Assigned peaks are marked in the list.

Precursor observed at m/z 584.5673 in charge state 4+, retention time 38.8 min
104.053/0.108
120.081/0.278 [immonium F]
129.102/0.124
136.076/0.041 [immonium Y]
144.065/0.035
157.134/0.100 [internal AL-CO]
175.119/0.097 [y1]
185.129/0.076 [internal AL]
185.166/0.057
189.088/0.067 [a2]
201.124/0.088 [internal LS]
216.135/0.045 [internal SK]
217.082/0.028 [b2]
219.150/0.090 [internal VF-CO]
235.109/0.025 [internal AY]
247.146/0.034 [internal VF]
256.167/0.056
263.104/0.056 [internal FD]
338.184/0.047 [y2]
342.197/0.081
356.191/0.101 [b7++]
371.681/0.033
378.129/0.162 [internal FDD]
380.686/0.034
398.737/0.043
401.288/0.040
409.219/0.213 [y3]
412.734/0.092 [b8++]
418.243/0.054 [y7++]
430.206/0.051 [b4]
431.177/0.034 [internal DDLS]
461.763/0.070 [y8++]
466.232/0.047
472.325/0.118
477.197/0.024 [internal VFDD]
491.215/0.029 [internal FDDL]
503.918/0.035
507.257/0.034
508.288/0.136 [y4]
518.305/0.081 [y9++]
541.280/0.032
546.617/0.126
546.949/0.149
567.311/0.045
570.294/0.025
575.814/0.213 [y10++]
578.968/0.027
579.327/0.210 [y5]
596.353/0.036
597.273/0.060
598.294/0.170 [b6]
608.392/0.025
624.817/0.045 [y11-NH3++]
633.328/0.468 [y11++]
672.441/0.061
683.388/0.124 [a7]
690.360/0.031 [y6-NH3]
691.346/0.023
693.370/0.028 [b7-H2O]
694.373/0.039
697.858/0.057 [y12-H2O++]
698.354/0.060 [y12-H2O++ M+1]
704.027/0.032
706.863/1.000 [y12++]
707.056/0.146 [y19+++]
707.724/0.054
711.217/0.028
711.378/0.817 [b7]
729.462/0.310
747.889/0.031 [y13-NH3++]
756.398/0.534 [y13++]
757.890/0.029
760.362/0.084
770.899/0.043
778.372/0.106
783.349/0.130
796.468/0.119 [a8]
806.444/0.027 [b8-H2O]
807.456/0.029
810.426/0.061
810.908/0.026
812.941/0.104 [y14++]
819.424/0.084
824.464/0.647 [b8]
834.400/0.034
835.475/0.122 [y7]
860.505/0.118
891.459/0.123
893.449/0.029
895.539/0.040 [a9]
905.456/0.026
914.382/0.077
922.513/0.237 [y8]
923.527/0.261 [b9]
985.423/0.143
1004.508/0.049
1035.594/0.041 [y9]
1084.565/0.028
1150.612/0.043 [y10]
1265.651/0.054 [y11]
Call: DTGRPALIVFDDLSKQAVAYR
Chance of being right: 0.99
Modifications: none; Calculated mass: 2334.2332 Da; Precursor mass error: +3.0 ppm; Matched intensity: 71%; Source protein: ATP synthase subunit alpha (atpA, F0RHV5); Taxon: Cellulophaga lytica; Stretches of unproven order: D1-T2, G3-R4, P5-A6, K15-Q16
Probable co-eluting peptide: KQSYPSSLMGSLALLR, charge 3, m/z 584.32; its peaks: y3 at 401.288; y4 at 472.325; b4 at 507.257; y6 at 672.441; b6 at 691.346; y7 at 729.462; b7 at 778.372; y8 at 860.505; b8 at 891.459

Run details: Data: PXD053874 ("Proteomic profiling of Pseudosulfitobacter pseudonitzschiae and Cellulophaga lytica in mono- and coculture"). The study covers Cellulophaga lytica and Pseudosulfitobacter pseudonitzschiae. Recorded for this sample: material: cells from agar colonies; medium: RMAR agar (1.2% agar). Digestion protease: trypsin. The mass spectrometer used was Orbitrap Exploris 480, with HCD as the fragmentation method.